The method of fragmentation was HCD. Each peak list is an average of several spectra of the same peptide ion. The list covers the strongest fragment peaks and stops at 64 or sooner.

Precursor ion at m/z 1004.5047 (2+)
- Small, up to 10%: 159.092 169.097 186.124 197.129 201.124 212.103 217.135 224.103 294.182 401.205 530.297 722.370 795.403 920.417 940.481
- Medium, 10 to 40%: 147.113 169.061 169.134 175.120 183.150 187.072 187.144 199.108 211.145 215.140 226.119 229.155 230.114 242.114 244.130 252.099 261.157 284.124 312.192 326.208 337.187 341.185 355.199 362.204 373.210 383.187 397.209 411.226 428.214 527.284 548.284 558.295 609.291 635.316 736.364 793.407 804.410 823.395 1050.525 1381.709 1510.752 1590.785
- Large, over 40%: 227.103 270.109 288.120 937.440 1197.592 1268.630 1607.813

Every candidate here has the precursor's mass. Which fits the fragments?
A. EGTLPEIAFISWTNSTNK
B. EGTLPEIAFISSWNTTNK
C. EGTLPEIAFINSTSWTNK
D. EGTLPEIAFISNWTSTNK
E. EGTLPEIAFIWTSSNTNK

Result: C, EGTLPEIAFINSTSWTNK. For the b and y ions, the match counts are 14 for A, 14 for B, 18 for C, 15 for D and 14 for E.

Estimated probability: 99%
Assignments:
m/z 147.113: y1
m/z 159.092: imm. W
m/z 169.061: b2-H2O
m/z 183.150: LP-CO internal
m/z 187.072: b2
m/z 187.144: TL-CO internal
m/z 197.129: TL-H2O internal
m/z 199.108: PE-CO internal
m/z 211.145: LP internal
m/z 215.140: TL internal
m/z 227.103: PE internal
m/z 244.130: y2-NH3
m/z 261.157: y2
m/z 270.109: b3-H2O
m/z 288.120: b3
m/z 294.182: TLP-H2O internal
m/z 312.192: TLP internal
m/z 362.204: y3
m/z 373.210: a4
m/z 401.205: b4
m/z 411.226: PEIA internal
m/z 548.284: y4
m/z 558.295: PEIAF internal
m/z 609.291: b6-H2O
m/z 635.316: y5
m/z 722.370: b7-H2O
m/z 736.364: y6
m/z 793.407: b8-H2O
m/z 795.403: y14-H2O++
m/z 804.410: y14++
m/z 823.395: y7
m/z 920.417: y8-NH3
m/z 937.440: y8
m/z 940.481: b9-H2O
m/z 1050.525: y9
m/z 1197.592: y10
m/z 1268.630: y11
m/z 1381.709: y12
m/z 1510.752: y13
m/z 1590.785: y14-NH3
m/z 1607.813: y14